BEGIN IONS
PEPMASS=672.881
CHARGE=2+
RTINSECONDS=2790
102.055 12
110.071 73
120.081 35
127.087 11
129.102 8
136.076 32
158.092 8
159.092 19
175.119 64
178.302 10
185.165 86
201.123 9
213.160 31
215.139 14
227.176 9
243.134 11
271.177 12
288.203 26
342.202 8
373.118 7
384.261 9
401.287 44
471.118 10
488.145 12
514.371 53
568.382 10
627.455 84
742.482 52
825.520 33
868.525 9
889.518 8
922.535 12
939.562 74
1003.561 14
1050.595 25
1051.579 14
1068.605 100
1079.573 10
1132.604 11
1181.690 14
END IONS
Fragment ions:
E immonium	102.055
y(1)-NH3+	158.092
y(1)+	175.119
a(2)+	185.165
b(2)+	213.160
int LE-CO	215.139
int LL	227.176
int LE	243.134
y(2)-NH3+	271.177
y(2)+	288.203
b(3)+	342.202
y(3)-NH3+	384.261
y(3)+	401.287
y(4)+	514.371
y(5)+	627.455
y(6)+	742.482
y(7)-CH4SO+	825.520
y(7)+	889.518
y(8)-CH4SO+	939.562
y(8)+	1003.561
y(9)-CH4SO+	1068.605
y(9)+	1132.604
y(10)-CH4SO+	1181.690
Call: VLENM[+15.9949]DLLLIR
ID confidence: almost certain, 99%
Mods: oxidation on M5
Source protein: Basement membrane-specific heparan sulfate proteoglycan core protein-like (O3P69_003489, A0AAW0UHW4)

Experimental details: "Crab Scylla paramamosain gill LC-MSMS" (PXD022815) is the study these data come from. Biological source: Scylla paramamosain. Protein cleavage by trypsin. Peptides were fragmented with HCD and the spectra were recorded on Orbitrap Fusion Lumos.